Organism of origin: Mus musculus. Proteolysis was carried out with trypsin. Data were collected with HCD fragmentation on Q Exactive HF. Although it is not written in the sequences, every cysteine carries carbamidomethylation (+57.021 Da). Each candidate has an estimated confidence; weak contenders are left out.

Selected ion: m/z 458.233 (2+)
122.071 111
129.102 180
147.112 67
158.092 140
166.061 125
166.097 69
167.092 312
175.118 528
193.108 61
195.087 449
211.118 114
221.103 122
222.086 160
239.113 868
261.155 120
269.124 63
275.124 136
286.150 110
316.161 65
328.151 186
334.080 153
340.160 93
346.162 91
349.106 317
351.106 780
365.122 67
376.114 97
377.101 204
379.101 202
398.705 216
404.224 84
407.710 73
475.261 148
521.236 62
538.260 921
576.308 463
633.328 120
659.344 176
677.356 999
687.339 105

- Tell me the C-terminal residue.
  Residue: arginine (R).

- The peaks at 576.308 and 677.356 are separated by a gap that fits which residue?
  The gap equals 101.048 and corresponds to threonine (T), which has a residue mass of 101.048.

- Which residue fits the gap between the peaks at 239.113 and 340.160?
  Observed 101.047, residue mass 101.048, matched to threonine (T).

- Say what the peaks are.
  175.118 = y1 +R | 404.224 = y4 +ASA | 475.261 = y5 +A | 576.308 = y6 +T | 677.356 = y7 +T | 407.710 = y8++ +H | 239.113 = b2 +TH | 340.160 = b3 +T | 158.092 = y1-NH3 | 316.161 = y3-NH3 | 659.344 = y7-H2O | 398.705 = y8-H2O++ | 221.103 = b2-H2O | 211.118 = a2

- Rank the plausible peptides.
  THTTAASAR (0.99)

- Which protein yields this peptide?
  Phenylalanine--tRNA ligase alpha subunit (Farsa, Q8C0C7), residues 326 to 334.